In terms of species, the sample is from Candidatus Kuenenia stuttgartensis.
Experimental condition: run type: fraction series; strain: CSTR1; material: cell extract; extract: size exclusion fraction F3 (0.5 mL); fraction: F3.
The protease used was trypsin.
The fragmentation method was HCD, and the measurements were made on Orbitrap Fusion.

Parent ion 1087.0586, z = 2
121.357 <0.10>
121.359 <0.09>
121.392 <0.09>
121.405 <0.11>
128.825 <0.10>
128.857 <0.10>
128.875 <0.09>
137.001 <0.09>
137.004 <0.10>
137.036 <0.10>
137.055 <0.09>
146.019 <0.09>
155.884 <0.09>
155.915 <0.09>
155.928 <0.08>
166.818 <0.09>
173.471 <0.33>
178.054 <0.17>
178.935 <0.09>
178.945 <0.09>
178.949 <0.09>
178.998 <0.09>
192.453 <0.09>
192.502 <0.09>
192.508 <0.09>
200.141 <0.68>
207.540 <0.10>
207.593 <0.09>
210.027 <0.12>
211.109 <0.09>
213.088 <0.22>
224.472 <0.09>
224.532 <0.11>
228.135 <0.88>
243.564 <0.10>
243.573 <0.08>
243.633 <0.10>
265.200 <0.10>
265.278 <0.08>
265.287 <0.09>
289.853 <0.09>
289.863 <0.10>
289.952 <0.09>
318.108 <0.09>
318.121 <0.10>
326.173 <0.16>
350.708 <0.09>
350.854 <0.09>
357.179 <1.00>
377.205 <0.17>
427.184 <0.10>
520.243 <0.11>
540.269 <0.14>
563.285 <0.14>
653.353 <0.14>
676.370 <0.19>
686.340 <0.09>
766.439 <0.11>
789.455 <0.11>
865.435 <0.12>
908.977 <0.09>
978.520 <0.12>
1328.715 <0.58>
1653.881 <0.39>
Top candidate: NIEYPDLPAEEIILWTEK
Confidence: good
Formula: C101H153N21O32
Monoisotopic mass: 2172.0991 Da
Precursor mass error: +1.7 ppm
Cleavages seen: 8 of 17
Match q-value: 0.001
Assigned peaks: 200.141 -> a2, 211.109 -> b2-NH3, 213.088 -> int. PD, 228.135 -> b2, 326.173 -> int. PDL, 357.179 -> b3, 377.205 -> y3, 427.184 -> int. PAEE, 520.243 -> b4, 540.269 -> int. PAEEI, 563.285 -> y4, 653.353 -> int. PAEEII, 676.370 -> y5, 789.455 -> y6, 908.977 -> y15++, 1328.715 -> y11, 1653.881 -> y14